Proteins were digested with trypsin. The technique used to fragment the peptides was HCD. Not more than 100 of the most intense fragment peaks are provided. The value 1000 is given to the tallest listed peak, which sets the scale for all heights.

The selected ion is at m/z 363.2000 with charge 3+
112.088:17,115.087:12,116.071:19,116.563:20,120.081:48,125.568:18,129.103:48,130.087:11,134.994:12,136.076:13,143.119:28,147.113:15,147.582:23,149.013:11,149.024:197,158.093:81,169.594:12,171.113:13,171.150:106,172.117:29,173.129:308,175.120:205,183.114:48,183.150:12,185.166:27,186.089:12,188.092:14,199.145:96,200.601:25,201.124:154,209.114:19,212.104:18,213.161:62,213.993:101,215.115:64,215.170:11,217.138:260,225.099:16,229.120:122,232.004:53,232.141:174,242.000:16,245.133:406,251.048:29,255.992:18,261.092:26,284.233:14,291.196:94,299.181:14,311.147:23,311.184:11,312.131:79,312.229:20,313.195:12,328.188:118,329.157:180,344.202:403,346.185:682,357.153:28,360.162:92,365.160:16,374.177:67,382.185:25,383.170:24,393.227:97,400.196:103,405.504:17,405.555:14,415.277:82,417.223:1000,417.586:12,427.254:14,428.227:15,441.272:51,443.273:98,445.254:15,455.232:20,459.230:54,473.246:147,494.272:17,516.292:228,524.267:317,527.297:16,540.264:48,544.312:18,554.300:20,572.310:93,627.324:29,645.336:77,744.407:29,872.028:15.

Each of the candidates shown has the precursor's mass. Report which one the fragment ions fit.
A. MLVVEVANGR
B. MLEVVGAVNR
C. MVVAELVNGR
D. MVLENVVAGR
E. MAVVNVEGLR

A (MLVVEVANGR). Totals of matched b and y ions: 12 for A, 6 for B, 4 for C, 5 for D and 1 for E.

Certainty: 0.90
Annotated peaks:
| m/z | ion |
|---|---|
| 175.120 | y(1) |
| 232.141 | y(2) |
| 346.185 | y(3) |
| 417.223 | y(4) |
| 209.114 | y(4) 2+ |
| 516.292 | y(5) |
| 645.336 | y(6) |
| 744.407 | y(7) |
| 245.133 | b(2) |
| 344.202 | b(3) |
| 443.273 | b(4) |
| 572.310 | b(5) |
| 158.093 | y(1)-NH3 |
| 215.115 | y(2)-NH3 |
| 329.157 | y(3)-NH3 |
| 400.196 | y(4)-NH3 |
| 200.601 | y(4)-NH3 2+ |
| 627.324 | y(6)-H2O |
| 554.300 | b(5)-H2O |
| 217.138 | a(2) |
| 415.277 | a(4) |
| 143.119 | VA-CO internal |
| 171.113 | VA internal |
| 171.150 | VV-CO internal |
| 185.166 | LV-CO internal |
| 186.089 | AN internal |
| 199.145 | VV internal |
| 201.124 | VE-CO internal |
| 213.161 | LV internal |
| 229.120 | VE internal |
| 312.229 | LVV internal |
| 328.188 | VVE internal |
| 441.272 | LVVE internal |
| 112.088 | Imm-R-NH3 |